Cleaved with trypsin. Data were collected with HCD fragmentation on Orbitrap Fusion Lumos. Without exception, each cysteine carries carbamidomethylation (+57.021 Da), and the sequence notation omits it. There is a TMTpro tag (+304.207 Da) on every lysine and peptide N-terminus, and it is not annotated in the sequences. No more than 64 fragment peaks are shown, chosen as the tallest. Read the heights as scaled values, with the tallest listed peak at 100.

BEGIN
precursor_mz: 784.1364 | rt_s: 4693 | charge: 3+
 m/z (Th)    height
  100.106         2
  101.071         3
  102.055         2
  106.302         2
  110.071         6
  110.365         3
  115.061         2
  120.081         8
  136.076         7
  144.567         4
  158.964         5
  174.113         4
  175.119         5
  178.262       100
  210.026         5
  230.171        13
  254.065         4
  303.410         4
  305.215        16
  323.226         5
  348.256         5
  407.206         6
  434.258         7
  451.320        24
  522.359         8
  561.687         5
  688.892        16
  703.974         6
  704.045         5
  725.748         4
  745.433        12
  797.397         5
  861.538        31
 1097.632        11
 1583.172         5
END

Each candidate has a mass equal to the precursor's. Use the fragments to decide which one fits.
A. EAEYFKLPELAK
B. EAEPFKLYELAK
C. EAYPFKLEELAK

(A)

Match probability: 0.99
Peak annotations: y(1) = 451.32 | y(2) = 522.36 | y(5) = 861.54 | b(1) = 434.26 | b(4) = 797.40 | b(6)++ = 688.89 | b(7)++ = 745.43 | E immonium = 102.06 | F immonium = 120.08 | Y immonium = 136.08 | tag ion = 305.22